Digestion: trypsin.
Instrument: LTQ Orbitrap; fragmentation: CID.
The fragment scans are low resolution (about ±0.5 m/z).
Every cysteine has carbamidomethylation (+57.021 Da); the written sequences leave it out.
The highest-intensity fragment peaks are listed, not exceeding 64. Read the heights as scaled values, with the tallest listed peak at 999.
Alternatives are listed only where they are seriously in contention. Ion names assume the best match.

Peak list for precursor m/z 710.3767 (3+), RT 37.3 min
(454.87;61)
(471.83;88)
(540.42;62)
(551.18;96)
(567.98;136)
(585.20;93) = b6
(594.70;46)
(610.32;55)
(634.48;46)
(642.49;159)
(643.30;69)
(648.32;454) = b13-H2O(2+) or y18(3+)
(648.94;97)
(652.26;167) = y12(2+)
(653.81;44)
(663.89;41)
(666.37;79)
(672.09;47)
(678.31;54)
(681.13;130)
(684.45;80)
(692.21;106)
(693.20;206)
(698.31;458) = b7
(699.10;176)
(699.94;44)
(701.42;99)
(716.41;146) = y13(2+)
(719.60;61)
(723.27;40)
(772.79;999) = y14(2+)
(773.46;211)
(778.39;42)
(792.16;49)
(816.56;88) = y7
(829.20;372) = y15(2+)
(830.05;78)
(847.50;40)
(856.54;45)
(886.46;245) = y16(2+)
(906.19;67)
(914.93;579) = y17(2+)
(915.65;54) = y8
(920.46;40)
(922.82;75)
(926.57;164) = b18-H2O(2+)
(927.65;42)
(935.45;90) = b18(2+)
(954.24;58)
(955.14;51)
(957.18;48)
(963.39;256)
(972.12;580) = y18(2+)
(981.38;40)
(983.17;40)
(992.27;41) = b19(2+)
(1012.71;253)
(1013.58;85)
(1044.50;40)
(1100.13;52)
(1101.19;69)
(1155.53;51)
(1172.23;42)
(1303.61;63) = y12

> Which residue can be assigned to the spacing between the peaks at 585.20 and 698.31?
The gap equals 113.11 and corresponds to leucine or isoleucine (L/I), which has a residue mass of 113.08.

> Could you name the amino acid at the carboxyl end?
Lysine [K].

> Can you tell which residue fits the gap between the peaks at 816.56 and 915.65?
The separation is 99.09, consistent with valine (V) at residue mass 99.07.

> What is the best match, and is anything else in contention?
DANGNLLQDGDTVTVIKDLK (0.99)

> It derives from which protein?
Protein YjdM (C8U37_10578, A0A2T5IN39), residues 48 to 67.

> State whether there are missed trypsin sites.
Yes; the enzyme missed 1, after K17.

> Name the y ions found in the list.
y7, y8, y12, y13, y14, y15, y16, y17 and y18.

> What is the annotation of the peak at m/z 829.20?
That's y15(2+) at m/z 829.20, in other words the last 15 residues (LLQDGDTVTVIKDLK), charge 2+.